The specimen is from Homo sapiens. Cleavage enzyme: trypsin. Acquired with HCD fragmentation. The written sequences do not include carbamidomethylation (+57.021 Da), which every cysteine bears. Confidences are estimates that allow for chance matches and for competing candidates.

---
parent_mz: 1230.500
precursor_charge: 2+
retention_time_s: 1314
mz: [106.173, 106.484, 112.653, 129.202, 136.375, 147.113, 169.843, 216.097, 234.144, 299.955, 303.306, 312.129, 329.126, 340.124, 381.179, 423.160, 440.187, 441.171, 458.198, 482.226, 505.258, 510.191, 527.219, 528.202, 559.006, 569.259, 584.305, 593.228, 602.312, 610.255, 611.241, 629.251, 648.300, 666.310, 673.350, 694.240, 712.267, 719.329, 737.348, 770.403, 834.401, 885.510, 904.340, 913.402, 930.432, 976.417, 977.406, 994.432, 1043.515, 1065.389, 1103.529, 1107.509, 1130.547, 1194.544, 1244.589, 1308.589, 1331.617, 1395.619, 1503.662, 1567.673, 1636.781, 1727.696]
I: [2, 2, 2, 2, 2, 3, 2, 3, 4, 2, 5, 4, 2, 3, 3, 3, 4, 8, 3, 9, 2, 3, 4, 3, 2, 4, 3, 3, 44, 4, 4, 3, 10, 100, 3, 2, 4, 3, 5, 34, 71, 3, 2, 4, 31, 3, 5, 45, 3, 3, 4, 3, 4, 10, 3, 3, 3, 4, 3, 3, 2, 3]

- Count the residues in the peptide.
  25 residues long.

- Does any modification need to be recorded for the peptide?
  Yes, the peptide carries oxidation on M23.

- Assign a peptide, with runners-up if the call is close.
  GGAGNTSTSCGDSNSICPAPSTM(+15.99)SK - 99%

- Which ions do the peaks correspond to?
  - 147.113: y1
- 216.097: internal NT
- 234.144: y2
- 329.126: internal CPA
- 340.124: b5-17
- 381.179: y3
- 440.187: b6-18
- 441.171: b6-17
- 458.198: b6
- 482.226: y4
- 505.258: y5-64
- 527.219: b7-18
- 528.202: b7-17
- 569.259: y5
- 602.312: y6-64
- 629.251: b8-17
- 648.300: y6-18
- 666.310: y6
- 673.350: y7-64
- 737.348: y7
- 770.403: y8-64
- 834.401: y8
- 930.432: y9-64
- 976.417: y9-18
- 977.406: y9-17
- 994.432: y9
- 1043.515: y10-64
- 1065.389: b12
- 1107.509: y10
- 1130.547: y11-64
- 1194.544: y11
- 1244.589: y12-64
- 1308.589: y12
- 1331.617: y13-64
- 1395.619: y13
- 1503.662: y15-64
- 1567.673: y15
- 1727.696: y16

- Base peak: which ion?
  Identity of m/z 666.310: y6 - the last 6 residues (PSTMSK), charge 1+.